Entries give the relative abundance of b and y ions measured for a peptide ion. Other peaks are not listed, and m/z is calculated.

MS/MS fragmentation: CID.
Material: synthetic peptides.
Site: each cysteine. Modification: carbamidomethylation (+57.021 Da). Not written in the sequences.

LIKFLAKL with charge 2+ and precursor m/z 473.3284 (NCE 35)
Masse 227.175 Int. 0.220 "b2"
Masse 260.197 Int. 0.110 "y2"
Masse 331.234 Int. 0.110 "y3"
Masse 355.270 Int. 0.030 "b3"
Masse 360.244 Int. 0.610 "y6++"
Masse 407.781 Int. 0.440 "b7++"
Masse 416.786 Int. 0.750 "y7++"
Masse 444.318 Int. 0.130 "y4"
Masse 502.339 Int. 0.090 "b4"
Masse 591.386 Int. 0.510 "y5"
Masse 615.423 Int. 0.120 "b5"
Masse 686.460 Int. 0.420 "b6"
Masse 719.481 Int. 1.000 "y6"
Masse 814.555 Int. 0.140 "b7"
Masse 832.565 Int. 0.090 "y7"

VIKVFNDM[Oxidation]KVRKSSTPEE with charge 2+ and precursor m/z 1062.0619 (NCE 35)
Masse 374.156 Int. 0.125 "y3"
Masse 440.323 Int. 0.250 "b4"
Masse 475.203 Int. 0.062 "y4"
Masse 587.392 Int. 0.125 "b5"
Masse 777.362 Int. 0.125 "y7"
Masse 781.448 Int. 0.125 "b13++"
Masse 816.461 Int. 0.500 "b7"
Masse 842.404 Int. 0.062 "y14++"
Masse 875.488 Int. 0.812 "b15++"
Masse 891.938 Int. 0.250 "y15++"
Masse 924.014 Int. 0.438 "b16++"
Masse 933.464 Int. 0.438 "y8"
Masse 955.986 Int. 0.500 "y16++"
Masse 988.535 Int. 1.000 "b17++"
Masse 1012.528 Int. 0.312 "y17++"
Masse 1032.532 Int. 0.375 "y9"
Masse 1160.627 Int. 0.125 "y10"
Masse 1307.662 Int. 0.438 "y11"
Masse 1346.761 Int. 0.125 "b11"
Masse 1422.689 Int. 0.062 "y12"
Masse 1474.856 Int. 0.125 "b12"
Masse 1536.732 Int. 0.062 "y13"
Masse 1683.801 Int. 0.125 "y14"

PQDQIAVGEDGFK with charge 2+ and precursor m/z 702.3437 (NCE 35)
Masse 226.119 Int. 0.130 "b2"
Masse 294.181 Int. 0.020 "y2"
Masse 341.146 Int. 0.250 "b3"
Masse 351.203 Int. 0.230 "y3"
Masse 466.230 Int. 0.130 "y4"
Masse 468.245 Int. 0.030 "y9++"
Masse 469.204 Int. 0.210 "b4"
Masse 582.288 Int. 0.300 "b5"
Masse 595.272 Int. 0.050 "y5"
Masse 652.294 Int. 0.870 "y6"
Masse 653.325 Int. 0.400 "b6"
Masse 751.362 Int. 0.390 "y7"
Masse 752.394 Int. 0.360 "b7"
Masse 809.415 Int. 0.020 "b8"
Masse 822.399 Int. 1.000 "y8"
Masse 935.483 Int. 0.300 "y9"
Masse 938.458 Int. 0.050 "b9"
Masse 1053.485 Int. 0.180 "b10"
Masse 1063.542 Int. 0.150 "y10"
Masse 1110.506 Int. 0.020 "b11"
Masse 1178.569 Int. 0.600 "y11"
Masse 1257.575 Int. 0.030 "b12"
Masse 1306.627 Int. 0.030 "y12"

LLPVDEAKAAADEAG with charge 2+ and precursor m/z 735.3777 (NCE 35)
Masse 391.146 Int. 0.020 "y4"
Masse 462.183 Int. 0.040 "y5"
Masse 533.220 Int. 0.010 "y6"
Masse 540.308 Int. 0.010 "b11++"
Masse 597.822 Int. 0.020 "b12++"
Masse 604.257 Int. 0.030 "y7"
Masse 622.294 Int. 1.000 "y13++"
Masse 662.343 Int. 0.140 "b13++"
Masse 667.366 Int. 0.020 "b6"
Masse 697.862 Int. 0.190 "b14++"
Masse 803.389 Int. 0.020 "y9"
Masse 866.498 Int. 0.030 "b8"
Masse 932.432 Int. 0.020 "y10"
Masse 937.535 Int. 0.030 "b9"
Masse 1008.572 Int. 0.130 "b10"
Masse 1047.459 Int. 0.040 "y11"
Masse 1079.609 Int. 0.070 "b11"
Masse 1194.636 Int. 0.020 "b12"
Masse 1243.580 Int. 0.070 "y13"

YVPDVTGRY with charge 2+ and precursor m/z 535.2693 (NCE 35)
Masse 263.139 Int. 0.160 "b2"
Masse 395.204 Int. 0.020 "y3"
Masse 404.203 Int. 1.000 "y7++"
Masse 444.732 Int. 0.010 "b8++"
Masse 496.251 Int. 0.020 "y4"
Masse 574.287 Int. 0.010 "b5"
Masse 807.400 Int. 0.500 "y7"

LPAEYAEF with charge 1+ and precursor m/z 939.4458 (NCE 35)
Masse 411.224 Int. 0.100 "b4"
Masse 529.229 Int. 0.050 "y4"
Masse 574.287 Int. 0.200 "b5"
Masse 645.324 Int. 0.360 "b6"
Masse 658.272 Int. 0.030 "y5"
Masse 729.309 Int. 0.060 "y6"
Masse 774.367 Int. 1.000 "b7"
Masse 826.362 Int. 0.120 "y7"

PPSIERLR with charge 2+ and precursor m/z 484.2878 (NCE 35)
Masse 175.119 Int. 0.103 "y1"
Masse 195.113 Int. 0.034 "b2"
Masse 282.145 Int. 0.017 "b3"
Masse 288.203 Int. 0.069 "y2"
Masse 340.690 Int. 0.034 "b6++"
Masse 343.719 Int. 0.017 "y5++"
Masse 387.235 Int. 0.414 "y6++"
Masse 395.229 Int. 0.034 "b4"
Masse 397.232 Int. 0.086 "b7++"
Masse 435.761 Int. 1.000 "y7++"
Masse 444.304 Int. 0.207 "y3"
Masse 524.271 Int. 0.138 "b5"
Masse 573.347 Int. 0.034 "y4"
Masse 680.373 Int. 0.034 "b6"
Masse 773.463 Int. 0.052 "y6"
Masse 793.457 Int. 0.086 "b7"
Masse 870.516 Int. 0.069 "y7"

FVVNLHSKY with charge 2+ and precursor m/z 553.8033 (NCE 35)
Masse 182.081 Int. 0.160 "y1"
Masse 247.144 Int. 0.540 "b2"
Masse 310.176 Int. 0.100 "y2"
Masse 346.213 Int. 0.090 "b3"
Masse 355.703 Int. 0.020 "b6++"
Masse 381.201 Int. 0.030 "y6++"
Masse 397.208 Int. 0.270 "y3"
Masse 399.219 Int. 0.010 "b7++"
Masse 430.735 Int. 0.480 "y7++"
Masse 460.255 Int. 0.050 "b4"
Masse 463.266 Int. 0.730 "b8++"
Masse 480.269 Int. 0.100 "y8++"
Masse 534.267 Int. 0.260 "y4"
Masse 573.340 Int. 0.070 "b5"
Masse 647.351 Int. 0.140 "y5"
Masse 710.398 Int. 0.250 "b6"
Masse 761.394 Int. 0.430 "y6"
Masse 797.430 Int. 0.120 "b7"
Masse 860.462 Int. 1.000 "y7"
Masse 925.525 Int. 0.200 "b8"
Masse 959.531 Int. 0.040 "y8"